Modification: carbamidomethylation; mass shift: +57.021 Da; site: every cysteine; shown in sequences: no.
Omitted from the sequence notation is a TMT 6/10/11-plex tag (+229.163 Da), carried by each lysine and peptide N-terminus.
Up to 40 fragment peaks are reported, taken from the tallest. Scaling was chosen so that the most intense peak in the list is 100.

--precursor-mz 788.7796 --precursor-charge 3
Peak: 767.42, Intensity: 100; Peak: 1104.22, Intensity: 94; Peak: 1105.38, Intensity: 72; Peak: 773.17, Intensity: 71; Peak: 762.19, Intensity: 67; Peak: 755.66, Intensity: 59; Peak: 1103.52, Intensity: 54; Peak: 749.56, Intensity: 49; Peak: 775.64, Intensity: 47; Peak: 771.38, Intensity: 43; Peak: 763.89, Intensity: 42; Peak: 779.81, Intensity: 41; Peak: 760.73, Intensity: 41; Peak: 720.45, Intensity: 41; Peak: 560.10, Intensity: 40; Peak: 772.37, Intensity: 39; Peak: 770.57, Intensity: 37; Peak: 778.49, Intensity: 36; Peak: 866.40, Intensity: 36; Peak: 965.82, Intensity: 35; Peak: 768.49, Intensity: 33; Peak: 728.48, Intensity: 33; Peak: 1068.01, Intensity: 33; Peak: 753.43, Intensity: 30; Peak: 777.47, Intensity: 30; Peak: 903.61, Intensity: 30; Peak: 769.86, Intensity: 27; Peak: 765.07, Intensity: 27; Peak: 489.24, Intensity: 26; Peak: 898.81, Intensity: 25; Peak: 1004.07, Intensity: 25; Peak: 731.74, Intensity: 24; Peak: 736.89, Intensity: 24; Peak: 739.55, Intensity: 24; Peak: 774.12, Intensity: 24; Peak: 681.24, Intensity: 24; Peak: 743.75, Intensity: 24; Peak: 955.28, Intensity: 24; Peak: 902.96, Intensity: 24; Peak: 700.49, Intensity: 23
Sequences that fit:
#1 PQLLQGVYAMGFNRPSK	99%
PTMs: only the fixed ones | Chemical formula: C102[13C]8H176N26[15N]2O27S | Calculated mass: 2363.3190 Da | Error: -0.8 ppm | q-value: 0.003 | Observed mass: 2363.317 Da
Peak annotations:
Peak: 767.42, Intensity: 100 [unassigned]; Peak: 1104.22, Intensity: 94 [unassigned]; Peak: 1105.38, Intensity: 72 [unassigned]; Peak: 773.17, Intensity: 71 [unassigned]; Peak: 762.19, Intensity: 67 [unassigned]; Peak: 755.66, Intensity: 59 [unassigned]; Peak: 1103.52, Intensity: 54 [unassigned]; Peak: 749.56, Intensity: 49 [unassigned]; Peak: 775.64, Intensity: 47 [unassigned]; Peak: 771.38, Intensity: 43 [unassigned]; Peak: 763.89, Intensity: 42 [unassigned]; Peak: 779.81, Intensity: 41 [unassigned]; Peak: 760.73, Intensity: 41 [unassigned]; Peak: 720.45, Intensity: 41 [unassigned]; Peak: 560.10, Intensity: 40 [y3]; Peak: 772.37, Intensity: 39 [unassigned]; Peak: 770.57, Intensity: 37 [unassigned]; Peak: 778.49, Intensity: 36 [y12^2]; Peak: 866.40, Intensity: 36 [b6]; Peak: 965.82, Intensity: 35 [unassigned]; Peak: 768.49, Intensity: 33 [unassigned]; Peak: 728.48, Intensity: 33 [unassigned]; Peak: 1068.01, Intensity: 33 [unassigned]; Peak: 753.43, Intensity: 30 [unassigned]; Peak: 777.47, Intensity: 30 [unassigned]; Peak: 903.61, Intensity: 30 [unassigned]; Peak: 769.86, Intensity: 27 [y12-17^2 or y12-18^2]; Peak: 765.07, Intensity: 27 [unassigned]; Peak: 489.24, Intensity: 26 [y6^2]; Peak: 898.81, Intensity: 25 [y14^2]; Peak: 1004.07, Intensity: 25 [unassigned]; Peak: 731.74, Intensity: 24 [unassigned]; Peak: 736.89, Intensity: 24 [unassigned]; Peak: 739.55, Intensity: 24 [unassigned]; Peak: 774.12, Intensity: 24 [unassigned]; Peak: 681.24, Intensity: 24 [b4]; Peak: 743.75, Intensity: 24 [unassigned]; Peak: 955.28, Intensity: 24 [y15^2]; Peak: 902.96, Intensity: 24 [b14^2]; Peak: 700.49, Intensity: 23 [y10^2]

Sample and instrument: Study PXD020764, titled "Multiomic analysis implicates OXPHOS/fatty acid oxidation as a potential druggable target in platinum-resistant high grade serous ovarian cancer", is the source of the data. Organism(s): Homo sapiens. Sample details: material: cells; health: high grade serous ovarian cancer; extract: acetyl-lysine peptide enrichment (acetylome); multiplexed conditions: cell line pairs (platinum-sensitive and resistant), carboplatin 8 h, 24 h or vehicle, plus bridge channel. The proteins underwent trypsin digestion. Instrument = Orbitrap Fusion; fragmentation = CID. Fragment tolerance: 0.5 m/z.